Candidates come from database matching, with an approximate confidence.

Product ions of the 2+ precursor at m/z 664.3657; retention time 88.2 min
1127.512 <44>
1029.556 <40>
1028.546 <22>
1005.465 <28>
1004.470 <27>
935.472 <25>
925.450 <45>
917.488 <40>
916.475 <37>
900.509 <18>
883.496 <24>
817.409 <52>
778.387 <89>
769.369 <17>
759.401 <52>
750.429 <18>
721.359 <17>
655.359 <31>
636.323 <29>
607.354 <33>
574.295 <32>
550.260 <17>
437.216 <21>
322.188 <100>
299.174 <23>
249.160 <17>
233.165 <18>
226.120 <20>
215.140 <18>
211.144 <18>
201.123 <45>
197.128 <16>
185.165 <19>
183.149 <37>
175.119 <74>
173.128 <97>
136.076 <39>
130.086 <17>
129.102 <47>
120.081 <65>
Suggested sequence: QGILVEAEALER (strong)
Modifications: none; Precursor mass error: +1.9 ppm; Explained intensity: 18%
Matched peaks: 175.119 y1, 299.174 b3, 655.359 p-H2O 2+, 817.409 y7, 916.475 y8, 1029.556 y9
Likely also present: SLSDFGFANVDR, charge 2, m/z 664.32; its peaks: 201.123 b2, 574.295 y5, 721.359 y6, 778.387 y7, 925.450 y8, 1127.512 y10

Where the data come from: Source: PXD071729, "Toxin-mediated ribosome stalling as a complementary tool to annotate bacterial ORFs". Source organism: Mycobacterium tuberculosis H37Rv. The protease here was trypsin. Spectra were acquired on Orbitrap Eclipse.